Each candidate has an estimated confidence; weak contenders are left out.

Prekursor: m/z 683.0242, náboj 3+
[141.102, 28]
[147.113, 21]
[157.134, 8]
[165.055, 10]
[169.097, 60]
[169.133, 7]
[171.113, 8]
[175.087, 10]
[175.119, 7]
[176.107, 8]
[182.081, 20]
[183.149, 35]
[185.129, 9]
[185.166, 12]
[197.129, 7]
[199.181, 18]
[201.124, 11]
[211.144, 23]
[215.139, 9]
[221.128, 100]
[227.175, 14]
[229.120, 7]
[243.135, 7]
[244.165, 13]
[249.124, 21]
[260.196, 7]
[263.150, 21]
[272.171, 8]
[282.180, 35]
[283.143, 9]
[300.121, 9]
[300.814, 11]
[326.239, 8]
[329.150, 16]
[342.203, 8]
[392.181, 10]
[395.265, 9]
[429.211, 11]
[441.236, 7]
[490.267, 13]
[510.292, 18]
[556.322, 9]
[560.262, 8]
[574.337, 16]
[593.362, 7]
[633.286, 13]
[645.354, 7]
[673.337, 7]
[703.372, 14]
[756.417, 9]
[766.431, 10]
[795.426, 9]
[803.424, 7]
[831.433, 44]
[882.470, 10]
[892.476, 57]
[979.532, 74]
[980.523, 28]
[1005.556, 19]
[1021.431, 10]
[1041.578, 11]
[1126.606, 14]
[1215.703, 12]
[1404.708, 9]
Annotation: 147.113 [y1], 221.128 [a2], 244.165 [y4 2+], 249.124 [b2], 260.196 [y2], 282.180 [internal-PAI], 342.203 [internal-IID], 392.181 [internal-IDY], 395.265 [internal-PAII], 490.267 [y9 2+], 510.292 [internal-PAIID], 882.470 [y8], 979.532 [y9], 1126.606 [y10]
Candidates:
#1 TFPAIIDYFPGSHNQVLK: 0.90
Modified residues: none
Formula: C97H143N23O26
Calculated mass: 2046.0575 Da
Explained intensity: 33%
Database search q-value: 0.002
Protein's organism: Rattus norvegicus
Neutral mass: 2046.051 Da
Order not fixed by the main ion series: T1-F2, P3-Y8, G11-N14, Q15-V16

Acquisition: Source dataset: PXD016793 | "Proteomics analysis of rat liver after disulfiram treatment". The material is from Rattus norvegicus. Sample conditions: strain: Sprague-Dawley; material: liver; treatment: disulfiram; dose: 100 mg/kg body weight; medium: standard diet; time: 12 weeks. The digestion used trypsin. Tandem mass spectra were obtained on Q Exactive by means of HCD fragmentation.